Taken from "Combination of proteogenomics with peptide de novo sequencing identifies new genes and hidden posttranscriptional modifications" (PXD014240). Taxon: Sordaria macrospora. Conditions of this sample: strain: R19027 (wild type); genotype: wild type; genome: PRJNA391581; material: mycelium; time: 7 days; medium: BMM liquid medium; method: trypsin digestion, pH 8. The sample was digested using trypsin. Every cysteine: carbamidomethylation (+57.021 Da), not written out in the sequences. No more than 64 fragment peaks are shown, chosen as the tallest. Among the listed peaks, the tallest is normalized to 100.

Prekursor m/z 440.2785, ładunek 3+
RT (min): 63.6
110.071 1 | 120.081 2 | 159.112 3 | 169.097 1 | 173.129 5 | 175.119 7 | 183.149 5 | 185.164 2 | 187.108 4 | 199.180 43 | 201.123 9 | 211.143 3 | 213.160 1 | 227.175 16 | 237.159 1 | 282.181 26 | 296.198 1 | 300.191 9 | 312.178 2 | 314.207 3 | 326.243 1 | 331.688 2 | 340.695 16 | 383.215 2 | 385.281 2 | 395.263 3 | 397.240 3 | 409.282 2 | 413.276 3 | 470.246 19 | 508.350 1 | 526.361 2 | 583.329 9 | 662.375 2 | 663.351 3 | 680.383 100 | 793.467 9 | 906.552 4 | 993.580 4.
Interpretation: LIVSLLPLSAHR
Assignment confidence: 99%
Not ruled out: none in contention
Modifications: none; Elemental formula: C61H107N17O15; Calculated mass: 1317.8133 Da; Precursor error: +0.3 ppm; Bonds covered: 10 of 11; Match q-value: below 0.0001; Observed mass: 1317.814 Da; Cleavage: one end was not made by the enzyme
Fragment assignments: 110.071 = imm(H), 159.112 = int(VS-CO), 169.097 = int(VS-H2O), 173.129 = int(SL-CO), 175.119 = y(1), 183.149 = int(LP-CO), 185.164 = int(IV-CO), 187.108 = int(VS), 199.180 = a(2), 201.123 = int(SL), 211.143 = int(LP), 213.160 = int(IV), 227.175 = b(2), 282.181 = int(IVS-H2O), 296.198 = int(SLL-H2O), 300.191 = int(IVS), 312.178 = y(2), 314.207 = int(SLL), 326.243 = b(3), 331.688 = y(6)-H2O^2, 340.695 = y(6)^2, 383.215 = y(3), 385.281 = a(4), 395.263 = b(4)-H2O, 397.240 = y(7)^2, 413.276 = b(4), 470.246 = y(4), 508.350 = b(5)-H2O, 526.361 = b(5), 583.329 = y(5), 662.375 = y(6)-H2O, 663.351 = y(6)-NH3, 680.383 = y(6), 793.467 = y(7), 906.552 = y(8), 993.580 = y(9)